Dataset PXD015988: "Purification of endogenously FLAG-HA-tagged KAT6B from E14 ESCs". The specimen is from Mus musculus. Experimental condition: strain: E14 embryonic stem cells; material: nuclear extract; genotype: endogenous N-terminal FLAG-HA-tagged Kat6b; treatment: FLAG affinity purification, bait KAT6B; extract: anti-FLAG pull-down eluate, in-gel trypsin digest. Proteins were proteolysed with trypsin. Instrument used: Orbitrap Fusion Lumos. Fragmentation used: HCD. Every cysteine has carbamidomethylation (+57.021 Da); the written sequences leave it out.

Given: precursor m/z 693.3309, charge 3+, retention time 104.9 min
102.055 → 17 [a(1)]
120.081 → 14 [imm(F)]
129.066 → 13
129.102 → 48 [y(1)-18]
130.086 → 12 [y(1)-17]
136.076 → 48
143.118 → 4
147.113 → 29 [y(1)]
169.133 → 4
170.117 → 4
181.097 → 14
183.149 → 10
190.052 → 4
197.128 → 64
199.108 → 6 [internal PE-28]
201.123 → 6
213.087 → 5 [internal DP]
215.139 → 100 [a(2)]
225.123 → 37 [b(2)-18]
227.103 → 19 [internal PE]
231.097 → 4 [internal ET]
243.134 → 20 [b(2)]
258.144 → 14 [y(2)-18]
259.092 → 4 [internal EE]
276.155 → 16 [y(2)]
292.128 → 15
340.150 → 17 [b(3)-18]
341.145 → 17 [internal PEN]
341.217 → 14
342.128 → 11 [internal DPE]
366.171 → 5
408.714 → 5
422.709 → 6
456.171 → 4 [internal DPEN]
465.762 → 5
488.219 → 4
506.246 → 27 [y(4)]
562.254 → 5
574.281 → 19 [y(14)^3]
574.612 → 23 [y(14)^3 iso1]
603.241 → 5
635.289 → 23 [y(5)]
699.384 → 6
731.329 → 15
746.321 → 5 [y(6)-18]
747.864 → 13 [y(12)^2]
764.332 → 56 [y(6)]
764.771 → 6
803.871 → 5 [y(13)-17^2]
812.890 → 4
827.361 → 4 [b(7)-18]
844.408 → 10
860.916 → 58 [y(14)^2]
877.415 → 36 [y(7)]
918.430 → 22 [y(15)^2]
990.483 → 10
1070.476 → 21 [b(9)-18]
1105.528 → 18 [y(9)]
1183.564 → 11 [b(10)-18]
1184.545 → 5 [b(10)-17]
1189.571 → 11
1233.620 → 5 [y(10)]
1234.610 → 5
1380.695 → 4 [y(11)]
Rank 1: EIDPENFKDIIEETEEK
Confidence: 99%
PTMs: none
Precursor error: -1.5 ppm
Share of listed intensity explained: 71%
Bond coverage: 12 of 16
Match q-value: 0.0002
Species: Mus musculus
Precursor neutral mass: 2076.971 Da
Order not shown by the fragments: E1-I2, P4-E5, D9-I10, T14-E15